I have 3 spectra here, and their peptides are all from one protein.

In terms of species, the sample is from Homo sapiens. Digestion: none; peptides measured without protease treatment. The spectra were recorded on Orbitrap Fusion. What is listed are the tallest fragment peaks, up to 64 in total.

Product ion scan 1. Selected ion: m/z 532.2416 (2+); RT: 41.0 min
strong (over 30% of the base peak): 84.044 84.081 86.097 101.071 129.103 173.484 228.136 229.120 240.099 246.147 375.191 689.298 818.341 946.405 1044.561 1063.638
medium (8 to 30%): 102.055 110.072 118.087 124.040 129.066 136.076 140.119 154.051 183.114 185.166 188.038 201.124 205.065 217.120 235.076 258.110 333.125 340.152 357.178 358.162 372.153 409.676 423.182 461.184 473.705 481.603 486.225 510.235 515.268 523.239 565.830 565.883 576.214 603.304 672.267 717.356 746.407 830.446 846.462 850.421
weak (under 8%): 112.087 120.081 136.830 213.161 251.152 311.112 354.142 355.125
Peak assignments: 84.044 imm(E-H2O) | 86.097 imm(L/I) | 101.071 imm(Q) | 102.055 imm(E) | 118.087 y1 | 205.065 b2 | 228.136 y2-H2O | 229.120 y2-NH3 | 240.099 int(EQ-H2O) | 246.147 y2 | 258.110 int(EQ) | 333.125 b3 | 357.178 y3-H2O | 358.162 y3-NH3 | 372.153 int(QQD) | 375.191 y3 | 461.184 b4 | 486.225 int(QDIE) | 523.239 precursor-H2O^2+ | 576.214 b5 | 603.304 y5 | 672.267 b6-NH3 | 689.298 b6 | 818.341 b7 | 946.405 b8
Proposed peptides:
1) GM[Oxidation]QQDIEQV: 0.99

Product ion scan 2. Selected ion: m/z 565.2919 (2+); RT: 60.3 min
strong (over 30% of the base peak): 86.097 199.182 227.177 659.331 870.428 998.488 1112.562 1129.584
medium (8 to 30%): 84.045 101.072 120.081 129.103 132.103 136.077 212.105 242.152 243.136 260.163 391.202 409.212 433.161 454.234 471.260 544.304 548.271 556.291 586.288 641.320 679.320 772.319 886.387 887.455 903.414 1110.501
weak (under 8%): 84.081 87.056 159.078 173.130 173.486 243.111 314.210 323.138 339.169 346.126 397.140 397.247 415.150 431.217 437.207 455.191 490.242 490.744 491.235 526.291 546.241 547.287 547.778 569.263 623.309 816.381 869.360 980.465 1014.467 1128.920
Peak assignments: 84.045 imm(E-H2O) | 86.097 imm(L/I) | 87.056 imm(N) | 101.072 imm(Q) | 132.103 y1 | 199.182 a2 | 212.105 int(PN) | 227.177 b2 | 242.152 y2-H2O | 243.111 int(NQ) | 243.136 y2-NH3 | 260.163 y2 | 314.210 b3 | 346.126 int(TED) | 397.247 b4-H2O | 431.217 int(LSTE) | 433.161 int(STED) | 454.234 y4-NH3 | 455.191 int(DPNQ) | 471.260 y4 | 526.291 b5-H2O | 544.304 b5 | 556.291 precursor-H2O^2+ | 569.263 y5-NH3 | 586.288 y5 | 641.320 b6-H2O | 659.331 b6 | 816.381 y7 | 870.428 b8 | 886.387 y8-NH3 | 903.414 y8 | 998.488 b9 | 1129.584 precursor
Proposed peptides:
1) ILSTEDPNQL: 0.99

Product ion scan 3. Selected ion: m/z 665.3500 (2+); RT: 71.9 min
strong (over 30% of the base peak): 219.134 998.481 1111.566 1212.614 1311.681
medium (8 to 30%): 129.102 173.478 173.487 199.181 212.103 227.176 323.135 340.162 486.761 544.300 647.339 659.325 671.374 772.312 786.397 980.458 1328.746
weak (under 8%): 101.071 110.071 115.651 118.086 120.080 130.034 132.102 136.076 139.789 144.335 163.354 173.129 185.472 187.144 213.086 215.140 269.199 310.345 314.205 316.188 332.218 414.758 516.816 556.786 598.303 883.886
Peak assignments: 101.071 imm(Q) | 118.086 y1 | 187.144 int(LT-CO) | 199.181 a2 | 212.103 int(PN) | 213.086 int(DP) | 215.140 int(LT) | 219.134 y2 | 227.176 b2 | 314.205 b3 | 332.218 y3 | 340.162 int(PNQ) | 544.300 b5 | 659.325 b6 | 671.374 y6 | 786.397 y7 | 998.481 b9 | 1111.566 b10 | 1212.614 b11
Proposed peptides:
1) ILSTEDPNQLTV: 0.99

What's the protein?
Nuclear factor erythroid 2-related factor 2 (NFE2L2, Q16236).

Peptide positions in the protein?
GMQQDIEQV (179-187), ILSTEDPNQL (257-266), ILSTEDPNQLTV (257-268).

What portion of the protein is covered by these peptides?
Sequence coverage: 21/605 residues, 3%.